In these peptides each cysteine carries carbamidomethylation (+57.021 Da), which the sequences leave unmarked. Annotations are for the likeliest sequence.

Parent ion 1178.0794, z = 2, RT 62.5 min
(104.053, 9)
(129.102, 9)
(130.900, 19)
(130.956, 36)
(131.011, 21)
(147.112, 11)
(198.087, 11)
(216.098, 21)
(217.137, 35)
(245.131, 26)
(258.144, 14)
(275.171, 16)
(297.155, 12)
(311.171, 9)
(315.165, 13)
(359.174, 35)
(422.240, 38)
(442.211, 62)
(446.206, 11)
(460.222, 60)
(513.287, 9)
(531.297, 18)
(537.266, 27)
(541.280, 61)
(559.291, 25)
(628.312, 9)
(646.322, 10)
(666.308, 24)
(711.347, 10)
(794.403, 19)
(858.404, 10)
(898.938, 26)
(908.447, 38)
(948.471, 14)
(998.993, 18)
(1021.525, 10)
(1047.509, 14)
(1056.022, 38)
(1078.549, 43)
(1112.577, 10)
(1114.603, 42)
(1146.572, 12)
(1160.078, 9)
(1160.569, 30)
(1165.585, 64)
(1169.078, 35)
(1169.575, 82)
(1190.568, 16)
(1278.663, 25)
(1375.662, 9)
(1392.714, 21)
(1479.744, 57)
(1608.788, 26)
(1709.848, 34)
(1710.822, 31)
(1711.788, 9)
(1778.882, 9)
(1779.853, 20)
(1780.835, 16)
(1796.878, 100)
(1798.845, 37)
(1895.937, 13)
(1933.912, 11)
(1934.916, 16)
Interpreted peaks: 147.112: y1, 275.171: y2, 422.240: y3, 537.266: y4, 666.308: y5, 794.403: y6, 908.447: y7, 1021.525: y8, 1078.549: y9, 1165.585: y10, 1278.663: y11, 1392.714: y12, 1479.744: y13, 1608.788: y14, 1796.878: y16, 898.938: y16 2+, 1895.937: y17, 948.471: y17 2+, 998.993: y18 2+, 1056.022: y19 2+, 245.131: b2, 359.174: b3, 460.222: b4, 559.291: b5, 646.322: b6, 1190.568: b11, 1933.912: b18, 129.102: y1-H2O, 258.144: y2-NH3, 1779.853: y16-NH3, 1047.509: y19-NH3 2+, 442.211: b4-H2O, 541.280: b5-H2O, 628.312: b6-H2O, 858.404: b8-H2O, 217.137: a2, 531.297: a5, 1169.078: parent-H2O 2+, 198.087: internal NT-H2O, 216.098: internal NT, 297.155: internal NTV-H2O, 315.165: internal NTV, 104.053: immonium M, 1169.575: parent-H2O 2+ isotope, 1934.916: b18 isotope
ID: MINTVSTESNLSGLNKEDFQK, probability 99%
PTMs: none
Chemical formula: C99H163N27O37S
Calculated monoisotopic mass: 2354.1424 Da
Precursor mass error: +0.8 ppm
Share of listed intensity explained: 78%
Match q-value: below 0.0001
Measured neutral mass: 2354.144 Da

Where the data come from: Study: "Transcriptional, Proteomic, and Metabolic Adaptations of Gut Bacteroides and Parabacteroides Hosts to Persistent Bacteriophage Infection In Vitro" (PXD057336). Proteolytic enzyme: trypsin. How were the spectra acquired? On Orbitrap Exploris 480, using HCD.